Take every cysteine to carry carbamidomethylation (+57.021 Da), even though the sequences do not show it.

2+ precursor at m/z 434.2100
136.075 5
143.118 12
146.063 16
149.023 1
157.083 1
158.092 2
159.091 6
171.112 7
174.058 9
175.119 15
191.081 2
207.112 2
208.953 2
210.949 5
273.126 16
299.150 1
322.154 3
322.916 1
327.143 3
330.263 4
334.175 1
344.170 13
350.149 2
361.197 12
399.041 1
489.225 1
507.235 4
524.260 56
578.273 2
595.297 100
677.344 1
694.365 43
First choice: (+42.01)-MVAYWR, near certain
Modified residues: acetylation on the N-terminus
Monoisotopic mass: 866.4109 Da
Error: -6.3 ppm
Precursor neutral mass: 866.405 Da
Order not shown by the fragments: none
Ion assignments:
595.297,y4
524.260,y3
694.365,y5
146.063,a1
273.126,b2
175.119,y1
143.118,internal VA-CO
361.197,y2
174.058,b1
171.112,internal VA
159.091,immonium W
136.075,immonium Y
322.154,internal YW-CO
350.149,internal YW
158.092,y1-NH3
578.273,y4-NH3
334.175,internal VAY
677.344,y5-NH3

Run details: The sample was sourced from Homo sapiens. The digest was prepared with trypsin. Fragmentation by HCD.